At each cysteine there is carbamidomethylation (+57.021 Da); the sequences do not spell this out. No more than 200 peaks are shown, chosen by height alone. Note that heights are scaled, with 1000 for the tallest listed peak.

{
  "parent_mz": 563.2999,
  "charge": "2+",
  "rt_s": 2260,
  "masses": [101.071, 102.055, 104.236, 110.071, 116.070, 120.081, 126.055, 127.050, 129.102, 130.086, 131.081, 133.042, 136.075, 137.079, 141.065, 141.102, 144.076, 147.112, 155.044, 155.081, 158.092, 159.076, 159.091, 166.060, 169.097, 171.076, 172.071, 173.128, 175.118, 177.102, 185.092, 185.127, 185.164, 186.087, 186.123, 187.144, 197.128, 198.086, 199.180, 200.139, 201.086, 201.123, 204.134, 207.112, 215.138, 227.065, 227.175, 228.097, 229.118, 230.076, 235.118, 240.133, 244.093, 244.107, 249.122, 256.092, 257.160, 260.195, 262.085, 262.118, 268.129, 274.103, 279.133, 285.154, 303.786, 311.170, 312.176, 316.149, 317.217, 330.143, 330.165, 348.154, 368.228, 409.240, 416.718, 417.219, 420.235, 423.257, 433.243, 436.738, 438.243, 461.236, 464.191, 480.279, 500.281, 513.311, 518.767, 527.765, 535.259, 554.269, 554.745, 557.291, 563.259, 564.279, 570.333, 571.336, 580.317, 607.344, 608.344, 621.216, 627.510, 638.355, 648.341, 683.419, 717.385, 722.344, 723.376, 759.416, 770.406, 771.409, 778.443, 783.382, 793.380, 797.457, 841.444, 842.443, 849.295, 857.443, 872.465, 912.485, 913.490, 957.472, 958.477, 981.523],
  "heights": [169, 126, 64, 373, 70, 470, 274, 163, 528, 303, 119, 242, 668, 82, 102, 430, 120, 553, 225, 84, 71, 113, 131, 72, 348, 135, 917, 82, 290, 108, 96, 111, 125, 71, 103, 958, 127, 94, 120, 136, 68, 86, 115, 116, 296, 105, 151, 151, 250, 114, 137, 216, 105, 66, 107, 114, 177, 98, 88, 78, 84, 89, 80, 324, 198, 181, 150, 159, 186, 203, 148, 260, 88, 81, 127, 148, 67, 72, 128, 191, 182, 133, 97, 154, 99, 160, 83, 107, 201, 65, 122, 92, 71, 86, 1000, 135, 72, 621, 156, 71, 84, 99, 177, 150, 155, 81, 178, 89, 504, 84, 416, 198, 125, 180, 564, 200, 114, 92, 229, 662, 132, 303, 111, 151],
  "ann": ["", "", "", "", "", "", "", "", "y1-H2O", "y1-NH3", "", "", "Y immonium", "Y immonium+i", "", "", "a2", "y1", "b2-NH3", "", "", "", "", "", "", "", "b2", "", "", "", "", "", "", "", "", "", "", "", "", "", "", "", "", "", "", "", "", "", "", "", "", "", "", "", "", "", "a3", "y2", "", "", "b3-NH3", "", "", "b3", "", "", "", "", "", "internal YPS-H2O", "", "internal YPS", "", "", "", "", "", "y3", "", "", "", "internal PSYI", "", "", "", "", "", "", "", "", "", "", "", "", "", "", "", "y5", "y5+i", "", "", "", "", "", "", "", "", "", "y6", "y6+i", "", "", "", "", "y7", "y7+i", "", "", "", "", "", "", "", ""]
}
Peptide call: GNIAYPSYIK
Est. probability: 99%
Precursor error: -1.2 ppm
Explained intensity: 29%
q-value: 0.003
From protein: Membrane metallo-endopeptidase-like 1 isoform X1 (LOC116303694, A0A6P8ISC1)
Precursor neutral mass: 1124.585 Da

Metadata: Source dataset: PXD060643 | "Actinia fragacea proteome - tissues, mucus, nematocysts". The sample is from Actinia fragacea. The digest was prepared with trypsin. Fragmentation was carried out by HCD, with Q Exactive HF as the instrument.